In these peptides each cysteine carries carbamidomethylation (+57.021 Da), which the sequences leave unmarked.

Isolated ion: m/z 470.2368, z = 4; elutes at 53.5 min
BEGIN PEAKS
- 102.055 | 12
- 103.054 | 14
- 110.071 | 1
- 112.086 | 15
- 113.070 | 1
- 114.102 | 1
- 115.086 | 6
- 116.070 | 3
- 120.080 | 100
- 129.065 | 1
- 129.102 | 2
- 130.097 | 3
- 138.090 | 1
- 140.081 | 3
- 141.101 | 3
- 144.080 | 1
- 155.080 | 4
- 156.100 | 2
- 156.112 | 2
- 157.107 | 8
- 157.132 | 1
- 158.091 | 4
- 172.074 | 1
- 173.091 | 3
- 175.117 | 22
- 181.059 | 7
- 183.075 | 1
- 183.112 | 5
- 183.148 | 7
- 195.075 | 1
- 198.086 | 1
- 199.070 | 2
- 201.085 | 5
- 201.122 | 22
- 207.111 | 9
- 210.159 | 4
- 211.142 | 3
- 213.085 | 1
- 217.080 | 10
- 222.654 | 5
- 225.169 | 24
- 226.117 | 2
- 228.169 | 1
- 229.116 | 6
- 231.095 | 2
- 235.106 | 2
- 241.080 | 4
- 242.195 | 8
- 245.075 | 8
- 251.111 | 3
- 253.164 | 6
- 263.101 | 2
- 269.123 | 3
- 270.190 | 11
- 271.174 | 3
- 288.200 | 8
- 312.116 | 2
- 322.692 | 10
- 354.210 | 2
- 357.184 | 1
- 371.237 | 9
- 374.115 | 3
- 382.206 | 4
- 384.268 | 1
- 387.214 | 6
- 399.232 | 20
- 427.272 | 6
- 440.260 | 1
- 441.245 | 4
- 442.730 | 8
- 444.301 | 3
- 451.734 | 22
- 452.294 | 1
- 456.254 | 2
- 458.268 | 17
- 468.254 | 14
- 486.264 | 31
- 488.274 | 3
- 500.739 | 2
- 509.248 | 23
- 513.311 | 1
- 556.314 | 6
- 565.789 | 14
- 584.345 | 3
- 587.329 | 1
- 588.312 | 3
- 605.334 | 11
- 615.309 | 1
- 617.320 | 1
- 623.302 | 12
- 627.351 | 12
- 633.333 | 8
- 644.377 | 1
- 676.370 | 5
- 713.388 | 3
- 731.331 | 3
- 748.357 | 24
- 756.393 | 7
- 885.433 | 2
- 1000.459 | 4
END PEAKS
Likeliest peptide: RLESFDLDEEAERLR
Match confidence: 0.99
Also possible: none in contention
PTMs: none | Elemental formula: C79H128N24O29 | Mass error: -5.2 ppm | Backbone bonds with an ion: 12 of 14 | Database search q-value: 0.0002 | Taxon: Streptomyces coelicolor | Observed mass: 1876.918 Da
Peak identities: 120.080 is immonium F | 486.264 is b4+ | 748.357 is b6+ | 509.248 is y8++ | 201.122 is int DL-CO | 451.734 is y7++ | 175.117 is y1+ | 399.232 is b3+ | 458.268 is a4+ | 112.086 is immonium R-NH3 | 468.254 is b4-H2O+ | 565.789 is y9++ | 102.055 is immonium E | 623.302 is y10++ | 627.351 is y5-NH3+ | 605.334 is a5+ | 270.190 is b2+ | 322.692 is y5++ | 217.080 is int ES | 371.237 is a3+ | 207.111 is int SF-CO | 288.200 is y2+ | 245.075 is int DE | 442.730 is y7-H2O++ | 633.333 is b5+ | 242.195 is a2+ | 157.107 is y1-H2O+ | 756.393 is y6-NH3+ | 253.164 is b2-NH3+ | 387.214 is y6++ | 427.272 is y3-NH3+ | 229.116 is int DL | 556.314 is y4-NH3+ | 222.654 is y3++ | 201.085 is int EA | 158.091 is y1-NH3+ | 382.206 is b3-NH3+ | 1000.459 is y8-NH3+ | 173.091 is int EA-CO | 374.115 is int DEE | 444.301 is y3+ | 271.174 is y2-NH3+ | 731.331 is b6-NH3+ | 263.101 is int FD | 885.433 is y7-NH3+ | 235.106 is int SF | 199.070 is int ES-H2O | 500.739 is y8-NH3++ | 644.377 is y5+ | 183.075 is int EA-H2O | 357.184 is int AER

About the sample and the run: The sample derives from Streptomyces coelicolor A3(2). The sample: strain: A3(2); material: 70S ribosome fraction; genotype: wild type; treatment: untreated. Digest: trypsin. Mass spectrometer Q Exactive, fragmentation HCD.